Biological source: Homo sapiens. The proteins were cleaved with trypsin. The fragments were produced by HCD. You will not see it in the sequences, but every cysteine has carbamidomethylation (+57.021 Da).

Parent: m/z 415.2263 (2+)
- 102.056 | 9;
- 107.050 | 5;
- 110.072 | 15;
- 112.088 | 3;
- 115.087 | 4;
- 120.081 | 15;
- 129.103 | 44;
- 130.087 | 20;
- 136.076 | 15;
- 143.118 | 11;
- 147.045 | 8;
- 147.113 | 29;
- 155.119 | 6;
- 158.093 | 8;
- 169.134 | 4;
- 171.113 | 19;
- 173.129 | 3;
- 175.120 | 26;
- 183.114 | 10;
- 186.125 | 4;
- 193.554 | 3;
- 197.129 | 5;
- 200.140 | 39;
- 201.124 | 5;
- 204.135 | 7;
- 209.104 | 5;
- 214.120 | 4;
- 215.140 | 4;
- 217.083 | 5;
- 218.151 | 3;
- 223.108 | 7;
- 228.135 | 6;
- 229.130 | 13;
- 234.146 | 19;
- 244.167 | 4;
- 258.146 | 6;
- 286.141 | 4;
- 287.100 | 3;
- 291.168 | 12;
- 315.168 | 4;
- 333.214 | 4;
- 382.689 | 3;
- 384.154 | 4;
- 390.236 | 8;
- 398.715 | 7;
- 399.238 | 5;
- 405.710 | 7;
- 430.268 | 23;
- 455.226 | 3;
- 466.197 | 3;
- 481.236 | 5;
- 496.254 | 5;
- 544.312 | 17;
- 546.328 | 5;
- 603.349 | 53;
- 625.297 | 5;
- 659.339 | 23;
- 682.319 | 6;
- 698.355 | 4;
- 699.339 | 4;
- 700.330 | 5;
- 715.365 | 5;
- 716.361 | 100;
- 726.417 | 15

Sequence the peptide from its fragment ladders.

At charge 2+, a precursor m/z of 415.2263 gives a neutral mass of 828.438 Da.

y fragments, read from the C-terminus, starting with one water and one proton (19.018):
y1 147.113: +128.095 = K
y2 234.146: +87.033 = S
y3 333.214: +99.068 = V
y4 430.268: +97.054 = P
y5 544.312: +114.044 = N
y6 659.339: +115.027 = a gap consistent with D
y7 716.361: +57.022 = G
How far from the last y ion to MH+? 113.08 = L/I

Stepping through the b ions from the N-terminus, beginning from a proton (1.007):
b2 171.113: +170.106 = a gap consistent with A + V, or G + L/I
b3 286.141: +115.028 = a gap consistent with D

Sequence with mass gaps: LG[115.028 Da]NPVSK. I and L are not distinguished.

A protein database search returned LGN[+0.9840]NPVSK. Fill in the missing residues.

115.028: N[+0.9840], 115.027 by calculation
Whole peptide: calculated 828.434 Da, measured 828.438.

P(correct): 99%
Peaks accounted for: y1 (147.113); y2 (234.146); y3 (333.214); y4 (430.268); y5 (544.312); y6 (659.339); y7 (716.361); b2 (171.113); b3 (286.141); y1-H2O (129.103); y1-NH3 (130.087); y7-H2O (698.355); y7-NH3 (699.339); a2 (143.118); a3 (258.146); int. GN[+0.9840]N (287.100); int. GN[+0.9840]NP (384.154)